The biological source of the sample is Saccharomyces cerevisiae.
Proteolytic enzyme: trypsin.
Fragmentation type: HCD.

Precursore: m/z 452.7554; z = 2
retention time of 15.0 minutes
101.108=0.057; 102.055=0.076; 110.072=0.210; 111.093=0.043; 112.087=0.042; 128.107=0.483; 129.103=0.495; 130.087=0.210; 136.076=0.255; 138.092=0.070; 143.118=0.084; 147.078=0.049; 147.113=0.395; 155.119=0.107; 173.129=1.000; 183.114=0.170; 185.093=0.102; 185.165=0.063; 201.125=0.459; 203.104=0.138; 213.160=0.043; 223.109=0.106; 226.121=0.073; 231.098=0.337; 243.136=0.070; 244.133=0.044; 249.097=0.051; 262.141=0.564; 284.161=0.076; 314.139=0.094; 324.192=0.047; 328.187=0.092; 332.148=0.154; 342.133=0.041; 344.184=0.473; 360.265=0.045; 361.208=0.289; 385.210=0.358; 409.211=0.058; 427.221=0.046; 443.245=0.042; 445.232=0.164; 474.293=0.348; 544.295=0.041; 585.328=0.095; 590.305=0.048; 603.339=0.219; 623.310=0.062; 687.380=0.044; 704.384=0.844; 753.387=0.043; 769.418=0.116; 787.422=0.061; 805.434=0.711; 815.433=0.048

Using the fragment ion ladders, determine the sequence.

The precursor has m/z 452.7554 and charge 2+, which gives a neutral mass of 903.496 Da.

Reading the y ions from the C-terminus, with water plus a proton (19.018) as the start:
y1 147.113: +128.095 = K
y2 262.141: +115.028 = D
y3 361.208: +99.067 = V
y4 474.293: +113.085 = L/I
y5 603.339: +129.046 = E
y6 704.384: +101.045 = T
y7 805.434: +101.050 = T
From the last y ion to the intact peptide (MH+): 99.07 = V

b series, N-terminal residue first, counted from a proton (1.007):
b2 201.125: +200.118 = maybe L/I + S, or T + V; order not shown
b(n) 544.295: +343.170 = a gap (residues unknown)
From: last b ion; to: whole peptide (MH+ - H2O); difference: 342.20 = maybe R + W; order not shown

Calculated mass 903.491 Da; matched peptide VTTELVDK. The masses do not tell L from I, so that choice is not read from the ladders.

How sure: high, 99%
Assignments: {"imm(K)": 101.108, "imm(E)": 102.055, "y1-H2O": 129.103, "y1-NH3": 130.087, "y1": 147.113, "a2": 173.129, "b2-H2O": 183.114, "int(TT-H2O)": 185.093, "int(LV-CO)": 185.165, "b2": 201.125, "int(TT)": 203.104, "int(LV)": 213.160, "int(TE)": 231.098, "int(EL)": 243.136, "y2-H2O": 244.133, "y2": 262.141, "b3-H2O": 284.161, "int(LVD)": 328.187, "int(TTE)": 332.148, "y3-NH3": 344.184, "y3": 361.208, "int(TTEL)": 445.232, "y4": 474.293, "b5": 544.295, "y5-H2O": 585.328, "y5": 603.339, "y6": 704.384, "y7-H2O": 787.422, "y7": 805.434}